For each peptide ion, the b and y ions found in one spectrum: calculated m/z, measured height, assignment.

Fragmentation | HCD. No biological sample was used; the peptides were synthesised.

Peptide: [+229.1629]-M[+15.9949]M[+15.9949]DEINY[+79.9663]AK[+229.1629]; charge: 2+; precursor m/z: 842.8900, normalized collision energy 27
376.276	85	y1
377.206	41	b1
447.313	33	y2
524.241	15	b2
639.268	100	b3
690.343	25	y3
768.311	32	b4
804.385	56	y4
881.395	21	b5
917.469	43	y5
995.438	10	b6
1046.512	69	y6
1161.539	17	y7
1238.467	16	b7
1308.574	15	y8
1309.504	28	b8

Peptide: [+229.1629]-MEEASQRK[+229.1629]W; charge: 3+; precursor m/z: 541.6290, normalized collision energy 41
205.097	4	y1
359.732	2	y3^2
361.211	28	b1
423.761	4	y4^2
467.277	4	y5^2
490.253	61	b2
502.796	30	y6^2
531.266	14	b7^2
562.355	54	y2
567.317	17	y7^2
619.296	100	b3
631.838	24	y8^2
690.333	51	b4
777.365	20	b5
905.424	10	b6
933.547	4	y5
1004.584	4	y6
1061.525	8	b7
1133.626	3	y7
1262.669	4	y8

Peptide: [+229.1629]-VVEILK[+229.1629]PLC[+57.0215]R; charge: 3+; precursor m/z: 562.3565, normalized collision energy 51
175.119	51	y1
329.239	57	b1
335.150	12	y2
428.307	39	b2
448.234	4	y3
545.286	37	y4
557.350	100	b3
570.891	5	b6^2
670.434	32	b4
783.518	11	b5
902.544	4	y5
1015.628	4	y6
1128.712	2	y7
1257.755	3	y8
1356.823	3	y9

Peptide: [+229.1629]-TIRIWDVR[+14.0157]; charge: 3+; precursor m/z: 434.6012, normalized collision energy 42
189.135	35	y1
288.203	100	y2
300.705	11	b3^2
331.218	23	b1
403.230	7	y3
444.302	12	b2
450.287	2	b5^2
486.293	2	y7^2
507.800	10	b6^2
589.309	7	y4
702.393	4	y5

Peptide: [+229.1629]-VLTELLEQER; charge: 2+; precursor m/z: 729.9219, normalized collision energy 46
175.119	98	y1
304.162	13	y2
329.239	85	b1
432.220	31	y3
442.323	43	b2
543.370	34	b3
561.263	9	y4
672.413	100	b4
674.347	6	y5
785.497	35	b5
787.431	14	y6
898.581	5	b6
916.473	4	y7
1017.521	6	y8
1027.624	2	b7
1130.605	6	y9